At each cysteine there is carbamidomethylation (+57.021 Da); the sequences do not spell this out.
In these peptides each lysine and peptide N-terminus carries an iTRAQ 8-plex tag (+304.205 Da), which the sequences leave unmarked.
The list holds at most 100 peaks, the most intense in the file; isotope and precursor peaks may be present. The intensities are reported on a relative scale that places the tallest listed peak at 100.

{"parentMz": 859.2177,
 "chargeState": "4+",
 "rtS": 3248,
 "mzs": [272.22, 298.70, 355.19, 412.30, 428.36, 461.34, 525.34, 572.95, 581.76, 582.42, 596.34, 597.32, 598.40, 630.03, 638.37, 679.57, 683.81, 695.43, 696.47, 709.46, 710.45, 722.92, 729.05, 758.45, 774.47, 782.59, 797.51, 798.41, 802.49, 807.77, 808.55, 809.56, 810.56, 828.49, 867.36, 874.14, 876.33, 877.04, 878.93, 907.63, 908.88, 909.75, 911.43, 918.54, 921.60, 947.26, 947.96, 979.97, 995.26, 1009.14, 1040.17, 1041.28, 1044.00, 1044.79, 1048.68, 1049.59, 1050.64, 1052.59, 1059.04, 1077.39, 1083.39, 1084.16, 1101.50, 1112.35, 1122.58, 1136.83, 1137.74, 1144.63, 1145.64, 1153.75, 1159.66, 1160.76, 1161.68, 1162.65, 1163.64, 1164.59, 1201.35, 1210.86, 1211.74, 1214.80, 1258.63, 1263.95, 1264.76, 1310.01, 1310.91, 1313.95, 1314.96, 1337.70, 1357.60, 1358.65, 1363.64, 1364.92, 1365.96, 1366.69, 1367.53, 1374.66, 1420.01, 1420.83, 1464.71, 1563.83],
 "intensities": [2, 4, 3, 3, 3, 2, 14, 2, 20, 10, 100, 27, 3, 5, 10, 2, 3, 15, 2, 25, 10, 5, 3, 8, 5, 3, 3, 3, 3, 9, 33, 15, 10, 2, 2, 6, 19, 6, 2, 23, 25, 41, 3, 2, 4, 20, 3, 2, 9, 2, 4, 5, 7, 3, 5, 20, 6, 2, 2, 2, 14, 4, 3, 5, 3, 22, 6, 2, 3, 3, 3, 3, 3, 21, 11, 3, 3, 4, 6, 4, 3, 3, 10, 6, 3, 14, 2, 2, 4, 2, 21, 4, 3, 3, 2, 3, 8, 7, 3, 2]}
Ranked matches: {"GYLGPEQLP[Oxidation]DCLKGCDVVVIPAGVPR": "40%", "anything else": "60%"}
Fragment ions: y6 = 596.34; y8 = 808.55; y6 M+1 = 597.32; y7 = 709.46; y9 = 907.63; y18 2+ = 1136.83; b19 2+ = 1363.64; b8 = 1162.65; b7 = 1049.59; b4 = 695.43; y8 M+1 = 809.56; b18 2+ = 1313.95; b2 = 525.34; b8 M+1 = 1163.64; y7 M+1 = 710.45; b3 = 638.37; b20 2+ = 1420.01; b7 M+1 = 1050.64; b13 2+ = 1048.68; b5-H2O = 774.47; b6 = 921.60; b16 2+ = 1214.80; y4 = 428.36; b8-NH3 = 1145.64; b4 M+1 = 696.47; y2 = 272.22; b8-H2O = 1144.63

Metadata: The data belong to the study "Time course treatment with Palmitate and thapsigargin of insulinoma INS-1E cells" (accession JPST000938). This one is from Rattus rattus. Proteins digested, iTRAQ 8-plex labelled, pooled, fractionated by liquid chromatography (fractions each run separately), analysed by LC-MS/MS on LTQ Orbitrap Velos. Sample conditions: material: INS-1E insulinoma cells; strain: INS-1E. The peptides come from proteins digested with trypsin. The peptide ions were fragmented by CID; the mass spectrometer was LTQ Orbitrap Velos. Low-resolution MS/MS; allow 0.5 m/z on fragment masses.